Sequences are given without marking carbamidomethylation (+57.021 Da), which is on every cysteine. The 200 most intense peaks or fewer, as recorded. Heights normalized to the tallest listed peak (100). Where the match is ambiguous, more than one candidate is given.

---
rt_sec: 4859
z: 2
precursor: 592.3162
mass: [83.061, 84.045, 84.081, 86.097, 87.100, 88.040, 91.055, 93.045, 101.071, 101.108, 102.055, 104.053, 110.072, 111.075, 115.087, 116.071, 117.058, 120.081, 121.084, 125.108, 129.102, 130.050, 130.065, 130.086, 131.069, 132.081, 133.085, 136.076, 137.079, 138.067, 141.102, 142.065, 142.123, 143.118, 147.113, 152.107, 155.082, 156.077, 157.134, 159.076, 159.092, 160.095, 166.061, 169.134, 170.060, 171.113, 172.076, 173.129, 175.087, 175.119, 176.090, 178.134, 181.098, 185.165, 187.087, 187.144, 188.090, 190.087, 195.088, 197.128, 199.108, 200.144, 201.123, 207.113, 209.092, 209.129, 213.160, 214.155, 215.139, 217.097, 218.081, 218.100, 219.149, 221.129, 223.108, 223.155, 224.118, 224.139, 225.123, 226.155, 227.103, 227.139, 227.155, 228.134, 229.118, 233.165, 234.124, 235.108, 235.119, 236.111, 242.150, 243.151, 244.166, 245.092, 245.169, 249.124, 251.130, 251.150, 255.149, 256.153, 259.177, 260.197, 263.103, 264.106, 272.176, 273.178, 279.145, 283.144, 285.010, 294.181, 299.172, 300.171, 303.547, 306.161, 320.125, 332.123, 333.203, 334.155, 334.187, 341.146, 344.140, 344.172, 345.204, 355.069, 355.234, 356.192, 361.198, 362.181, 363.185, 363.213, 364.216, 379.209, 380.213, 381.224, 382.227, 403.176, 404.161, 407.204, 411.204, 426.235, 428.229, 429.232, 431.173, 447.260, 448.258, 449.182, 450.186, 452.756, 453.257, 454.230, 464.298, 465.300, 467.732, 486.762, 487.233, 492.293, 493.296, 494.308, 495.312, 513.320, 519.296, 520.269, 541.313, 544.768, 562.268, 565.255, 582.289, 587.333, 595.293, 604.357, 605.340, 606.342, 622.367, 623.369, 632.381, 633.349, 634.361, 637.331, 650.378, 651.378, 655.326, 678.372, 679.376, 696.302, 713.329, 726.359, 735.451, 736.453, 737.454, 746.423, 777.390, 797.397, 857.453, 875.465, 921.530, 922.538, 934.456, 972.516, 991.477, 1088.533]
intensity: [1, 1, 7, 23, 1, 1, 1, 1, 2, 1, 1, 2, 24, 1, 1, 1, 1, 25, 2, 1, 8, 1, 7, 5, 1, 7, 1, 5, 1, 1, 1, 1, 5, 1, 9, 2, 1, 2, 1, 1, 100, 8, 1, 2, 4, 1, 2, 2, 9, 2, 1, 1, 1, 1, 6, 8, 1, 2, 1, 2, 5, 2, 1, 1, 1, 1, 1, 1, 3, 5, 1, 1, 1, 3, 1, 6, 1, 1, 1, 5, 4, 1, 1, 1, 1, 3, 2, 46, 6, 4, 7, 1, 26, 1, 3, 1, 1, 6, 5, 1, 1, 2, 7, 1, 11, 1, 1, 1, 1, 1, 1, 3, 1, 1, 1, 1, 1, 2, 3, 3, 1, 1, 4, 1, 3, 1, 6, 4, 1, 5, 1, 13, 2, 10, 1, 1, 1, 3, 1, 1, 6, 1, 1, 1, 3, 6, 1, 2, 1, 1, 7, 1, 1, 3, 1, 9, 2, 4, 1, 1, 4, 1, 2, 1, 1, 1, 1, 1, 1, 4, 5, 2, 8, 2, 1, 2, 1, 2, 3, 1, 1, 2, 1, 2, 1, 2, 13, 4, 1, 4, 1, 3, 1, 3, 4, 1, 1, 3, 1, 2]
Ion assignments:
159.092 → imm W
235.108 → a2
244.166 → y2
120.081 → imm F
110.072 → imm H
86.097 → imm L/I
379.209 → internal QLH
735.451 → y6
272.176 → internal WI-CO
381.224 → y3
147.113 → y1
492.293 → internal IQLH
160.095 → imm W 13C
129.102 → y1-H2O
622.367 → y5
84.081 → imm K-NH3
242.150 → internal IQ
263.103 → b2
449.182 → b3
428.229 → internal WIQ
235.119 → internal HP
251.150 → internal LH
223.155 → internal LH-CO
605.340 → y5-NH3
226.155 → y2-H2O
130.086 → y1-NH3
363.213 → y3-H2O
236.111 → a2 13C
736.453 → y6 13C
494.308 → y4
921.530 → y7
355.234 → internal IQL
300.171 → internal WI
245.169 → y2 13C
101.071 → imm Q
452.756 → y7-NH3++
623.369 → y5 13C
380.213 → internal QLH 13C
334.155 → internal FW
493.296 → internal IQLH 13C
121.084 → imm F 13C
541.313 → internal WIQL
606.342 → y5-NH3 13C
273.178 → internal WI-CO 13C
306.161 → internal FW-CO
84.045 → imm Q-NH3
429.232 → internal WIQ 13C
922.538 → y7 13C
450.186 → b3 13C
243.151 → internal IQ 13C
382.227 → y3 13C
101.108 → imm K
214.155 → internal IQ-CO
737.454 → y6 13C2
111.075 → imm H 13C
431.173 → b3-H2O
562.268 → b4
364.216 → y3-H2O 13C
88.040 → a1
495.312 → y4 13C
453.257 → y7-NH3++ 13C
245.092 → b2-H2O
227.139 → y2-NH3
87.100 → imm L/I 13C
264.106 → b2 13C
Assignment: DFWIQLHPK, probability 99%
Modified residues: none | Molecular formula: C58H82N14O13 | Monoisotopic mass: 1182.6186 Da | Intensity explained: 66% | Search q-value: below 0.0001 | Residues the ladder does not order: D1-F2

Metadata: The specimen is from Staphylococcus aureus. Sample details: strain: SA191REV (sequence type 239); material: cells; medium: LB. Digest: trypsin. Spectrometer: Q Exactive HF.